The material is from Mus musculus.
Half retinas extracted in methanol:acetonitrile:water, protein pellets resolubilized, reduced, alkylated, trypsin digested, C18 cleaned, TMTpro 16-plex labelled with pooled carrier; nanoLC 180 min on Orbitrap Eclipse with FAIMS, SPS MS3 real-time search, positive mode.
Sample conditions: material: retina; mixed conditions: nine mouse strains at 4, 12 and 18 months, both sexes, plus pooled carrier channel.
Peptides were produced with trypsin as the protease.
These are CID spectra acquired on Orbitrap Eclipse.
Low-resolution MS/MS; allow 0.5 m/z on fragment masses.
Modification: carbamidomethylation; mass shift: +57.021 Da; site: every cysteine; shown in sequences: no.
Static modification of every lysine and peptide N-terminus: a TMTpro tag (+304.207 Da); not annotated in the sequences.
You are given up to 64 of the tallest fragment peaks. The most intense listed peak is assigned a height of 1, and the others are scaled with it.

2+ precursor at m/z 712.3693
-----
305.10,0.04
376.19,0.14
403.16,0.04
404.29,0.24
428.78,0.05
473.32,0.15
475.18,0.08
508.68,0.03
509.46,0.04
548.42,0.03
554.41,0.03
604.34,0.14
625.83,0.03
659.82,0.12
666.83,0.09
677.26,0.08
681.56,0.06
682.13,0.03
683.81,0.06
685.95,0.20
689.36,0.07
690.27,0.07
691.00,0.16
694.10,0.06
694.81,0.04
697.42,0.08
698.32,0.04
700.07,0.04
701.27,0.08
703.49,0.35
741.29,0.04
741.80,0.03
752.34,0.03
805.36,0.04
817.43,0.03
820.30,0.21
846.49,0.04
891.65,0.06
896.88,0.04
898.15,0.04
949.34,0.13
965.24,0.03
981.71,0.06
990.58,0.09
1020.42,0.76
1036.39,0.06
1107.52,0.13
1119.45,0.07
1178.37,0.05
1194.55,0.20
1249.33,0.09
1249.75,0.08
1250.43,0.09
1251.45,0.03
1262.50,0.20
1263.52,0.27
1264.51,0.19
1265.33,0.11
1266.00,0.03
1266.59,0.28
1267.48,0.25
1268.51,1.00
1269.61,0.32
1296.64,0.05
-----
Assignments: 820.30 (y8), 949.34 (y9), 1020.42 (y10), 404.29 (b1), 604.34 (b3), 805.36 (b5), 1036.39 (b7), 1107.52 (b8), 689.36 (y7-NH3), 701.27 (b4-NH3), 376.19 (a1), 703.49 (p-H2O 2+)
Peptide call: VAENSCAAAAR, secure, 99%
PTMs: only the fixed ones | Molecular formula: C51[13C]7H99N17[15N]2O20S | Theoretical neutral mass: 1422.7210 Da | Intensity explained: 30% | Bonds covered: 6 of 10 | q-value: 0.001 | Protein: Testis-specific Y-encoded-like protein 4 (Tspyl4, Q8VD63) | Location: 70-80 | Species: Mus musculus | Observed mass: 1422.724 Da